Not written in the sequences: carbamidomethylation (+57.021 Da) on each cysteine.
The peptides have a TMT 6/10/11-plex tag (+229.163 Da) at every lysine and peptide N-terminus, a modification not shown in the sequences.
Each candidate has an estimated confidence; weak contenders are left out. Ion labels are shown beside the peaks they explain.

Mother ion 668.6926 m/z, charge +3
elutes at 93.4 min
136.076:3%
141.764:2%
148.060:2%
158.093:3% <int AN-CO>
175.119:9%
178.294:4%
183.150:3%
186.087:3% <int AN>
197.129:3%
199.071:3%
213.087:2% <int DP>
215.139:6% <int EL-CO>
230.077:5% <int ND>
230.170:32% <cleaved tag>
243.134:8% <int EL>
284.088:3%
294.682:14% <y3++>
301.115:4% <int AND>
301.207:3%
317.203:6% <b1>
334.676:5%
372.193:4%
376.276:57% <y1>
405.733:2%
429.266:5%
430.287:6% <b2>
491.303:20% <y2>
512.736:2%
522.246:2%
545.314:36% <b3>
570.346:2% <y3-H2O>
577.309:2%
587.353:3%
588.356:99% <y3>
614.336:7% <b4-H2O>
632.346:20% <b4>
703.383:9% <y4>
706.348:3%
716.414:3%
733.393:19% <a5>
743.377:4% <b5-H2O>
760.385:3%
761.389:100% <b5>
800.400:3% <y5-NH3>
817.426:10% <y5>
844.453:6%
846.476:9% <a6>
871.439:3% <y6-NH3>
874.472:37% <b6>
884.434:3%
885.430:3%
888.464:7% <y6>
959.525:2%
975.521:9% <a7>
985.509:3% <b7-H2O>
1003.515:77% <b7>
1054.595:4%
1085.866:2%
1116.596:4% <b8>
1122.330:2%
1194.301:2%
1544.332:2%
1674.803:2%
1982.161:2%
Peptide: SLDSELEIANDPDK
Est. probability: 99%
Mods: only the fixed ones | Precursor error: +4.7 ppm | Backbone bonds with an ion: 13 of 13 | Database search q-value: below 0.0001 | From protein: Dystonin (Dst, Q91ZU6) | Protein's organism: Mus musculus | Residues whose order the peaks leave open: none

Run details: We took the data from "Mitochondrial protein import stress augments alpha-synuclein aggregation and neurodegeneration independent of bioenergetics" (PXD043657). The analysed material came from Mus musculus. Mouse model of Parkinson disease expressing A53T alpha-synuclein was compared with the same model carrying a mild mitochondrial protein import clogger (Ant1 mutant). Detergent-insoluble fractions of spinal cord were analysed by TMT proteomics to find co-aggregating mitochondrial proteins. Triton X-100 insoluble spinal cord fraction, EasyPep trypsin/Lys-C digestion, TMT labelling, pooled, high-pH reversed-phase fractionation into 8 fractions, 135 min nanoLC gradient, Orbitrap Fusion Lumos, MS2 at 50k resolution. Recorded for this sample: material: spinal cord, Triton X-100 insoluble fraction; extract: 0.5% Triton X-100 insoluble fraction. The peptides come from proteins digested with trypsin. Analysis was carried out on Orbitrap Fusion Lumos.